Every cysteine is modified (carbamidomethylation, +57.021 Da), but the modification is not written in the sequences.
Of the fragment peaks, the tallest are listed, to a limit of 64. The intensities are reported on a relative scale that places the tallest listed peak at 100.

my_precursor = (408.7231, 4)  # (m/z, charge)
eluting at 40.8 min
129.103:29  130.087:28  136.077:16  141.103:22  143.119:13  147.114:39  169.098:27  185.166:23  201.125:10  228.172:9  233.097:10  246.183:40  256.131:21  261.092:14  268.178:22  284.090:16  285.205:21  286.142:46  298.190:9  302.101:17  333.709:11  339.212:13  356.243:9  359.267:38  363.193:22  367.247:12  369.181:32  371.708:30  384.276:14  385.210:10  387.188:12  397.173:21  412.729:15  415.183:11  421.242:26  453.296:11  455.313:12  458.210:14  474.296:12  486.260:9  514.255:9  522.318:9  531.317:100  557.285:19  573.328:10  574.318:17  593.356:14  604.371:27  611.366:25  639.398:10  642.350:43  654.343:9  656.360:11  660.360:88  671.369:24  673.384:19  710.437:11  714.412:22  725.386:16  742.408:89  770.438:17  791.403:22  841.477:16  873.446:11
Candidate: KRPASMAVMEGDLVK 99%
PTMs: none; Mass error: +6.0 ppm; Matched intensity: 71%; Bonds covered: 11 of 14; Species: Homo sapiens; Neutral mass: 1630.863 Da; Order not fixed by the main ion series: K1-R2, P3-A4, S5-M6
Matched peaks:
m/z 129.103: y1-18
m/z 130.087: y1-17
m/z 141.103: PA-28 internal
m/z 147.114: y1
m/z 169.098: PA internal
m/z 228.172: y2-18
m/z 233.097: ME-28 internal
m/z 246.183: y2
m/z 256.131: PAS internal
m/z 261.092: ME internal
m/z 268.178: b2-17
m/z 284.090: EGD-18 internal
m/z 285.205: b2
m/z 286.142: GDL internal
m/z 302.101: EGD internal
m/z 359.267: y3
m/z 363.193: b7-17^2+
m/z 371.708: b7^2+
m/z 385.210: GDLV internal
m/z 412.729: b8-17^2+
m/z 415.183: EGDL internal
m/z 421.242: b8^2+
m/z 453.296: b4
m/z 458.210: PASMA internal
m/z 474.296: y4
m/z 522.318: b5-18
m/z 531.317: y5
m/z 642.350: y6-18
m/z 654.343: b6-17
m/z 660.360: y6
m/z 671.369: b6
m/z 714.412: a7
m/z 725.386: b7-17
m/z 742.408: b7
m/z 791.403: y7
m/z 841.477: b8
m/z 873.446: y8-17

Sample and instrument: The sample was sourced from Homo sapiens. Protease: trypsin. Fragmentation method: HCD.